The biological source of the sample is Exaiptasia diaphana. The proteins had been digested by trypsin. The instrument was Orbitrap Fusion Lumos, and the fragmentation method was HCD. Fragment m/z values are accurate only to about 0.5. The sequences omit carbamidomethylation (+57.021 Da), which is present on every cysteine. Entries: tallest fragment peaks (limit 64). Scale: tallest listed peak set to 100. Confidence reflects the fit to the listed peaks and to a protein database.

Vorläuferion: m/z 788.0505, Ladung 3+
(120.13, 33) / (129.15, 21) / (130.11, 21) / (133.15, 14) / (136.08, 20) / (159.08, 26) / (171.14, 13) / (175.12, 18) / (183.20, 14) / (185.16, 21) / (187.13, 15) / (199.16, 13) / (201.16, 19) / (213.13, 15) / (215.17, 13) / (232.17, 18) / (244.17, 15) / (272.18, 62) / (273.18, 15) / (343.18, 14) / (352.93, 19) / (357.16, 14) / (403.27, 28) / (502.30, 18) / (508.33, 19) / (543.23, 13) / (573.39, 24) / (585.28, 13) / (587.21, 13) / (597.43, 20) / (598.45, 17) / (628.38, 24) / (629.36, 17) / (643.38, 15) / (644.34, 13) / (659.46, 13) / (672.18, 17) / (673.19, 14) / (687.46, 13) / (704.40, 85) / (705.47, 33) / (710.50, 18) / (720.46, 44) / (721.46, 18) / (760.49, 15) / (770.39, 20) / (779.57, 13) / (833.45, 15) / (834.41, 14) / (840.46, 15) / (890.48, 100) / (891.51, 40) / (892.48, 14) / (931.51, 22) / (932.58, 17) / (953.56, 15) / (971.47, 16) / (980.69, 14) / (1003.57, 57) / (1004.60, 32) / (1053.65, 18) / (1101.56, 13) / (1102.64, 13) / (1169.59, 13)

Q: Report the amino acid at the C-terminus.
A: That is arginine (R).

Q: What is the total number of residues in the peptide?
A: Number of residues: 20.

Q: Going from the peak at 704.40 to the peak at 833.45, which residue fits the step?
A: The interval measures 129.05 and matches glutamate (E), residue mass 129.04.

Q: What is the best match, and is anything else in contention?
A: EAEVKDWIECVIGEPVFEGR
Confidence: confident

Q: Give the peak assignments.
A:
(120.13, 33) immonium F / (129.15, 21) unassigned / (130.11, 21) unassigned / (133.15, 14) unassigned / (136.08, 20) unassigned / (159.08, 26) immonium W / (171.14, 13) unassigned / (175.12, 18) y1 / (183.20, 14) b2-H2O / (185.16, 21) unassigned / (187.13, 15) unassigned / (199.16, 13) unassigned / (201.16, 19) b2 / (213.13, 15) unassigned / (215.17, 13) y2-NH3 or b4(2+) / (232.17, 18) y2 / (244.17, 15) unassigned / (272.18, 62) unassigned / (273.18, 15) unassigned / (343.18, 14) y3-H2O / (352.93, 19) y6(2+) / (357.16, 14) unassigned / (403.27, 28) unassigned / (502.30, 18) y9(2+) / (508.33, 19) y4 / (543.23, 13) unassigned / (573.39, 24) unassigned / (585.28, 13) unassigned / (587.21, 13) unassigned / (597.43, 20) unassigned / (598.45, 17) unassigned / (628.38, 24) unassigned / (629.36, 17) unassigned / (643.38, 15) unassigned / (644.34, 13) unassigned / (659.46, 13) unassigned / (672.18, 17) unassigned / (673.19, 14) unassigned / (687.46, 13) y12-H2O(2+) or y6-NH3 / (704.40, 85) y6 / (705.47, 33) y6+i / (710.50, 18) unassigned / (720.46, 44) unassigned / (721.46, 18) unassigned / (760.49, 15) unassigned / (770.39, 20) unassigned / (779.57, 13) unassigned / (833.45, 15) y7 / (834.41, 14) unassigned / (840.46, 15) b7-H2O / (890.48, 100) y8 / (891.51, 40) y8+i / (892.48, 14) unassigned / (931.51, 22) unassigned / (932.58, 17) unassigned / (953.56, 15) b8-H2O / (971.47, 16) b8 / (980.69, 14) unassigned / (1003.57, 57) y9 / (1004.60, 32) y9+i / (1053.65, 18) unassigned / (1101.56, 13) unassigned / (1102.64, 13) y10 / (1169.59, 13) unassigned

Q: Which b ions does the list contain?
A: b2 and b8.

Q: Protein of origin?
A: Calponin-homology (CH) domain-containing protein (A0A913WXF5), residues 27 to 46.